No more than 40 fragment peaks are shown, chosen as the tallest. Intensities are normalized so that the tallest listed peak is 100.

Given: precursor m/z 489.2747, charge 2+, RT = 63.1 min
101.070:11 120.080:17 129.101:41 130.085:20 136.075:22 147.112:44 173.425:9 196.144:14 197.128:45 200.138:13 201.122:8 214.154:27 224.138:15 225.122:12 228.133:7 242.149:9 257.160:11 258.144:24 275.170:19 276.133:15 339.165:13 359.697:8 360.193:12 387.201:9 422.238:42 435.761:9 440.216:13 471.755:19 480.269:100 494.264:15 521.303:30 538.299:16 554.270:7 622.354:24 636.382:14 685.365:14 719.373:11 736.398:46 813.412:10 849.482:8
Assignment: QLNTVFQK (99%)
Mass error: +0.7 ppm; Matched intensity: 79%; Cleavages seen: 7 of 7; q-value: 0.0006; Neutral mass: 976.535 Da
Peak identities: 101.070 a1, 120.080 imm. F, 129.101 y1-H2O, 130.085 y1-NH3, 147.112 y1, 200.138 internal LN-CO, 201.122 internal TV, 214.154 a2, 224.138 b2-H2O, 225.122 b2-NH3, 228.133 internal LN, 242.149 b2, 257.160 y2-H2O, 258.144 y2-NH3, 275.170 y2, 276.133 internal FQ, 339.165 b3-NH3, 359.697 y6-H2O++, 360.193 y6-NH3++, 422.238 y3, 440.216 b4-NH3, 480.269 parent-H2O++, 521.303 y4, 538.299 b5-H2O, 622.354 y5, 685.365 b6-H2O, 719.373 y6-NH3, 736.398 y6, 813.412 b7-H2O, 849.482 y7

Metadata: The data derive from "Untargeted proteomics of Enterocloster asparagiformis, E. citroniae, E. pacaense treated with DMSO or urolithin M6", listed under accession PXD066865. Proteins were subjected to digestion with trypsin. Spectra from Orbitrap Fusion.